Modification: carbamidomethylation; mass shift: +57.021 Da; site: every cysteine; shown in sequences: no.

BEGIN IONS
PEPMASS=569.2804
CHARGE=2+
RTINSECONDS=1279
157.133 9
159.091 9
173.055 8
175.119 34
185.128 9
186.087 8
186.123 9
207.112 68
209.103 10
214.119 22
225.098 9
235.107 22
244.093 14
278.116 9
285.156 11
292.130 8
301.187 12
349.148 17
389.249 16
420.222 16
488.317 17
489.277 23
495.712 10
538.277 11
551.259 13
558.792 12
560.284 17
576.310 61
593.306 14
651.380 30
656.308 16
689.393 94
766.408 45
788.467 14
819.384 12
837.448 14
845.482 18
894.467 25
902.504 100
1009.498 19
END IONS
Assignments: 175.119 [y1 +R], 389.249 [y3 +TL], 488.317 [y4 +V], 651.380 [y5 +Y], 766.408 [y6 +D], 837.448 [y7 +A], 894.467 [y8 +G], 1009.498 [y9 +D], 244.093 [b3 +GAD]
First choice: GADGADYVTLR
Estimated confidence: 99%
Lower-ranked matches: none
Chemical formula: C48H76N14O18; Calculated monoisotopic mass: 1136.5462 Da; Precursor error: +0.0 ppm
Likely interfering peptide: AYGGVLSGSAVR (2+, m/z 568.81): 235.107 [b2], 292.130 [b3], 349.148 [b4], 489.277 [y5], 576.310 [y6], 689.393 [y7], 845.482 [y9], 902.504 [y10]

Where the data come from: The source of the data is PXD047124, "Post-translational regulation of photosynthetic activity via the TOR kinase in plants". The sample originates from Nicotiana benthamiana. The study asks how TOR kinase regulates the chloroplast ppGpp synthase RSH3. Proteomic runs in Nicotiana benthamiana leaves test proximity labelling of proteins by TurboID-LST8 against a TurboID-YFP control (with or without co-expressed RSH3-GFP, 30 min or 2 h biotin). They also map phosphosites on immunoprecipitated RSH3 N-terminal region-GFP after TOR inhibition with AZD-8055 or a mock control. Experimental condition: material: leaf; treatment: biotin labelling; time: 30 min; extract: streptavidin enrichment of biotinylated proteins. Proteolysis was carried out with trypsin. MS instrument: Q Exactive | fragmentation: HCD.